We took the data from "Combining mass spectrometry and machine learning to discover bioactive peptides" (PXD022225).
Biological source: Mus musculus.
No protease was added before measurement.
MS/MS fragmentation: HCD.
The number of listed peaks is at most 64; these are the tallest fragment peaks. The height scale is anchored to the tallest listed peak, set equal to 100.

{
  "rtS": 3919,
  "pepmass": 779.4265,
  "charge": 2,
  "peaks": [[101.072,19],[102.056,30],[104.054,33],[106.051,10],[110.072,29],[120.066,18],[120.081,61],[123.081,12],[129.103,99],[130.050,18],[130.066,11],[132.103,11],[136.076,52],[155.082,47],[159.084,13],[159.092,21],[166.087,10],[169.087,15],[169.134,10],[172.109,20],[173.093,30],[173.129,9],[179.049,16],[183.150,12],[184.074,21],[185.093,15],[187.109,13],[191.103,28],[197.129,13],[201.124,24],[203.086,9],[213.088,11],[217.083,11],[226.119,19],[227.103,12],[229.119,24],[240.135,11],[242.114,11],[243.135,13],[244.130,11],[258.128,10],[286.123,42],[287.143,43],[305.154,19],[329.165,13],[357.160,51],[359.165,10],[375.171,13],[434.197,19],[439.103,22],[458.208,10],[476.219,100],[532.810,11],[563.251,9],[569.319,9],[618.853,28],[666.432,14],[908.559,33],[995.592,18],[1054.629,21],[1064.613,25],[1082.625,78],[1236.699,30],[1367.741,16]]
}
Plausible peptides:
- VPLRSILESSPGMAT [99%]
Molecular formula: C67H116N18O22S
Theoretical neutral mass: 1556.8232 Da
Backbone bonds with an ion: 8 of 14
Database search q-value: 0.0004
Residues the ladder does not order: V1-P2, L3-I6, L7-E8, P11-G12
Fragment assignments: 120.066: y(1), 191.103: y(2), 476.219: y(5), 563.251: y(6), 197.129: b(2), 666.432: b(6), 908.559: b(8), 995.592: b(9), 1082.625: b(10), 1236.699: b(12), 618.853: b(12)^2, 1367.741: b(13), 102.056: y(1)-H2O, 173.093: y(2)-H2O, 458.208: y(5)-H2O, 1064.613: b(10)-H2O, 532.810: b(10)-H2O^2, 169.134: a(2), 1054.629: a(10), 242.114: SPG internal, 286.123: PGM internal, 357.160: PGMA internal, 104.054: M immonium